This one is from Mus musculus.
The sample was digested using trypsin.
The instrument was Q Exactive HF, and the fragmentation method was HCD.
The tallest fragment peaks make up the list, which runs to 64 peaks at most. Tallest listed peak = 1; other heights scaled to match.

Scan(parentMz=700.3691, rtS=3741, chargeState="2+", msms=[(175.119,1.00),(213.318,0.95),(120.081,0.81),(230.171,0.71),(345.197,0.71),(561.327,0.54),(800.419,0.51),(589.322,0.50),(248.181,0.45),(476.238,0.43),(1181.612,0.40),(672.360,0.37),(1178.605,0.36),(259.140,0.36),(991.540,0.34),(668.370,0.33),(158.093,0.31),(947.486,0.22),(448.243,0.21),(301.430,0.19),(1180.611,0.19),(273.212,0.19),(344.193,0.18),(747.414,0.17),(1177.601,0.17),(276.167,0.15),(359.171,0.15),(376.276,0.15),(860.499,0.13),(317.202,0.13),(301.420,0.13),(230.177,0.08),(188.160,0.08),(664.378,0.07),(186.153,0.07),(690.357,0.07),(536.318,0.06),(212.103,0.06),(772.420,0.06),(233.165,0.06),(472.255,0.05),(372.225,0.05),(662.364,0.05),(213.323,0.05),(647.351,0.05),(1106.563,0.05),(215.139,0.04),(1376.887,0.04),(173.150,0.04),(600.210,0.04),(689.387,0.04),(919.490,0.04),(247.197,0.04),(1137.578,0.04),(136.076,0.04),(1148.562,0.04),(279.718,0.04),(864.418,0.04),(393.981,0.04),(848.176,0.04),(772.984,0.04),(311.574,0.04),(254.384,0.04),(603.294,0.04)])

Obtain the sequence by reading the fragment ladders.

Precursor m/z = 700.3691, charge = 2+, neutral mass = 1398.724 Da.

y ions, from the C-terminus, starting at water plus a proton (19.018):
y1 175.119: +156.101 = R
y2 276.167: +101.048 = T
y4 536.318: +260.151 = a gap that fits F + L/I (order open)
y5 664.378: +128.060 = Q
Interval from the last y ion to the full peptide (MH+): 735.35 = an unread stretch

In the b series, reading runs from the N-terminus and begins at a proton (1.007):
b1 345.197: +344.190 = D with the terminal +229.16
b2 476.238: +131.041 = M
b3 589.322: +113.084 = L/I
b5 864.418: +275.096 = a gap that fits M(+15.99) + Q (order open)

The complement of y 664.378 lies 147.04 from b 589.322: M(+15.99)

These singly charged ions give only part of the sequence: [+229.1629]-DMLM[+15.9949]Q(260.151 Da)TR. Read L as L or I.

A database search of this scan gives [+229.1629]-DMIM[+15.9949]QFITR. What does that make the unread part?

260.151 = FI (calculated 260.152)
The peptide's calculated mass is 1398.720 Da.

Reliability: 0.99
Interpreted peaks: {"immonium F": 120.08, "y1-17": 158.09, "y1": 175.12, "IT internal": 215.14, "whole tag": 230.17, "y2-17": 259.14, "y2": 276.17, "a1": 317.20, "b1": 345.20, "y3-17": 372.23, "a2": 448.24, "b2": 476.24, "y4": 536.32, "a3": 561.33, "b3": 589.32, "y5-17": 647.35, "y5": 664.38, "p-64^2": 668.37, "b4-64": 672.36, "y6-64": 747.41, "b5-64": 800.42, "y7-64": 860.50, "b5": 864.42, "b6-64": 947.49, "y8-64": 991.54, "b7-18": 1106.56}